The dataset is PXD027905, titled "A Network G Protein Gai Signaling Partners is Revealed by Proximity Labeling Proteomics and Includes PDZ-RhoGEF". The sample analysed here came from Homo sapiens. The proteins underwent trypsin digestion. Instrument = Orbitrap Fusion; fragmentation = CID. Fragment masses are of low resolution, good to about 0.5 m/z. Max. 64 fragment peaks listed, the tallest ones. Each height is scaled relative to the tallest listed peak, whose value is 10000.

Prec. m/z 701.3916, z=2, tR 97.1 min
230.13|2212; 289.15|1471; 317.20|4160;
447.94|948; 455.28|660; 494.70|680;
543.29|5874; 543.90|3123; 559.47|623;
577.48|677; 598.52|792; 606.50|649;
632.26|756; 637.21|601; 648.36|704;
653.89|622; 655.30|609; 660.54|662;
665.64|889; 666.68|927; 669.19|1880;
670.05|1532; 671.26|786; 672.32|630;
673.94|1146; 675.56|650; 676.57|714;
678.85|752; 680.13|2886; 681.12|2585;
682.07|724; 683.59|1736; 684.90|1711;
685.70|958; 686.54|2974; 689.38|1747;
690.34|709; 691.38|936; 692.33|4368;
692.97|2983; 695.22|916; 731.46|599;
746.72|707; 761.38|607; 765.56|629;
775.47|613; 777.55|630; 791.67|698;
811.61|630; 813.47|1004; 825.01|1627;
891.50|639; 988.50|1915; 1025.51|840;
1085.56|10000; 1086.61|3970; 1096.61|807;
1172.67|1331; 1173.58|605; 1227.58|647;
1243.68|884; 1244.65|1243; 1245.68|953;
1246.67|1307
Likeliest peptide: [TMT6plex]-SPPSVQSLAMR
Confidence in the match: 98%
PTMs: a TMT 6/10/11-plex tag on the N-terminus | Calculated monoisotopic mass: 1400.7649 Da | Bond coverage: 8 of 10 | Taxon: Homo sapiens | Measured neutral mass: 1400.769 Da
Peaks accounted for:
m/z 1085.56: y10
m/z 543.29: y10^2
m/z 692.33: precursor-H2O^2
m/z 317.20: b1
m/z 1086.61: y10 isotope
m/z 988.50: y9
m/z 1025.51: b8
m/z 1096.61: b9
m/z 598.52: b4
m/z 494.70: y9^2
m/z 577.48: y5
m/z 1227.58: b10
m/z 891.50: y8
m/z 559.47: y5-H2O